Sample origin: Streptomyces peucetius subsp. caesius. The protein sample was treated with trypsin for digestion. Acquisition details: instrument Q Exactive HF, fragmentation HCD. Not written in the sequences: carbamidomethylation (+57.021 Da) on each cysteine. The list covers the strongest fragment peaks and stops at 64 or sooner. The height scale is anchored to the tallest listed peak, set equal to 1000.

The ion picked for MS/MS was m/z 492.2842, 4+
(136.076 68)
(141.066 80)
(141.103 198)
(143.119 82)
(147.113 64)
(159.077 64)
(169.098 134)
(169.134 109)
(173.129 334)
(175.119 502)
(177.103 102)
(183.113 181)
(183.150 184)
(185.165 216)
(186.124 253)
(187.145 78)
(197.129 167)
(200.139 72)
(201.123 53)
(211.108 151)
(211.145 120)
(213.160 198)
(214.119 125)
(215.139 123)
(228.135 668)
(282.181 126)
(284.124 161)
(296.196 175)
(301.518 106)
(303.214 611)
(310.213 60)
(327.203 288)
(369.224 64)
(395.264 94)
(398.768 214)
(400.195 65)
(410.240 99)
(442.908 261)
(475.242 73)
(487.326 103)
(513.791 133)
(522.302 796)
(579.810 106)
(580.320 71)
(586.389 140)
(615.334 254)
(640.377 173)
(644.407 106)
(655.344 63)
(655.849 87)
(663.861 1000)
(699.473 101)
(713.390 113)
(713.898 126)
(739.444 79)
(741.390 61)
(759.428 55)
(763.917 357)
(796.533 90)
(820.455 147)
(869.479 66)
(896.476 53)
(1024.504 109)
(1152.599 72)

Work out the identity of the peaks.
175.119 is y1+ +R | 303.214 is y2+ +K | 644.407 is y5+ +VLE | 759.428 is y6+ +D | 522.302 is y8++ +QR | 579.810 is y9++ +D | 615.334 is y10++ +A | 663.861 is y11++ +P | 442.908 is y11+++ | 713.390 is y12++ +V | 763.917 is y13++ +T | 820.455 is y14++ +L | 580.320 is y15+++ +V | 228.135 is b2+ +IN | 327.203 is b3+ +V | 513.791 is y8-NH3++ | 655.344 is y11-NH3++ | 211.108 is b2-NH3+ | 200.139 is a2+ | 141.103 is internal PA-CO | 169.098 is internal PA | 169.134 is internal VP-CO | 173.129 is internal TV-CO | 183.113 is internal TV-H2O | 185.165 is internal VL-CO | 186.124 is internal NV-CO | 187.145 is internal LT-CO | 197.129 is internal VP | 201.123 is internal TV | 213.160 is internal VL | 214.119 is internal NV | 215.139 is internal LT | 284.124 is internal PAD | 400.195 is internal DQR | 655.849 is y11-NH3++ 13C | 713.898 is y12++ 13C

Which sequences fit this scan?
{"INVLTVPADQRDVLEKR": "99%"}

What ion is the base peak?
The ion observed at m/z 663.861 is y11++. It represents the last 11 residues (PADQRDVLEKR), charge 2+.